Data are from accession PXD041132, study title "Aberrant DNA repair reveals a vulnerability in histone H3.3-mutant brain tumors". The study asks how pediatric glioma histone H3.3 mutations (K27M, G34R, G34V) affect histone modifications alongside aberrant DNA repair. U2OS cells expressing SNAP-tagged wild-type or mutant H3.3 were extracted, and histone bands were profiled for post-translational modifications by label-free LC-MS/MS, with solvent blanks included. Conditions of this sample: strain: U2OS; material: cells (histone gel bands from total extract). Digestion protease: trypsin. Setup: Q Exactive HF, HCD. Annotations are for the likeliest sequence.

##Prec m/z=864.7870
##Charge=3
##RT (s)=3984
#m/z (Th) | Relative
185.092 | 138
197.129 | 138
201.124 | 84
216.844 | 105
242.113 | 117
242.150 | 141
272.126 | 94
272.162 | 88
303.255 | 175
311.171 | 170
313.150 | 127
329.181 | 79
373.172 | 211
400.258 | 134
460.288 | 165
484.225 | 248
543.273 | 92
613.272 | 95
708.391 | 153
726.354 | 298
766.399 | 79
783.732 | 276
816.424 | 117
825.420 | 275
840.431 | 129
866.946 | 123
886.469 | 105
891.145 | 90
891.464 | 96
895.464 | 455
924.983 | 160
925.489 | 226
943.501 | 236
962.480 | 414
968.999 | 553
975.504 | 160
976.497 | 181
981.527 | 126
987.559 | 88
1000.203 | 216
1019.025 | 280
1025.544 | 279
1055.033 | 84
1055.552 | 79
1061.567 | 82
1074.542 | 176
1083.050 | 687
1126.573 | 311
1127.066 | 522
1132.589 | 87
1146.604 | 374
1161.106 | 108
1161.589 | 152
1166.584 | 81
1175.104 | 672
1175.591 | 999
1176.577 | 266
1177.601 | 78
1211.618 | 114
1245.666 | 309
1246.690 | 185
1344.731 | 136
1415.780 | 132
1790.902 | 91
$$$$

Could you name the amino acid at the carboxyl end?
Residue: arginine (R).

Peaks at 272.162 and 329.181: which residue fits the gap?
They sit 57.019 apart, and that matches glycine (G) (residue mass 57.021).

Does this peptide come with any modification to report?
Yes, it carries propionylation on K16.

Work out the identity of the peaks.
y(4) = 484.225, y(5) = 613.272, y(6) = 726.354, y(7) = 825.420, y(8) = 962.480, y(9) = 1146.604, y(10) = 1245.666, y(11) = 1344.731, y(12) = 1415.780, y(12) 2+ = 708.391, y(14) 2+ = 816.424, y(15) 2+ = 866.946, y(16) 2+ = 895.464, y(17) 2+ = 968.999, y(18) 2+ = 1025.544, y(19) 2+ = 1083.050, y(20) 2+ = 1132.589, y(21) 2+ = 1161.106, y(22) 2+ = 1211.618, b(3) = 272.162, b(4) = 329.181, b(6) = 543.273, y(16)-H2O 2+ = 886.469, y(19)-NH3 2+ = 1074.542, b(4)-H2O = 311.171, b(10)-H2O = 943.501, b(18)-H2O 2+ = 924.983, b(18)-NH3 2+ = 925.489, b(19)-H2O 2+ = 981.527, int GVD = 272.126, int TGVD = 373.172

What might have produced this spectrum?
GITGVDLFGTTDAVVK(prop)HVLEGHDR
Match probability: 90%
Alternatives: none

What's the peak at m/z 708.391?
For m/z 708.391, the assignment is y(12) 2+: the last 12 residues (AVVKHVLEGHDR), charge 2+.

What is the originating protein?
Coatomer subunit alpha (COPA, P53621), residues 183 to 206.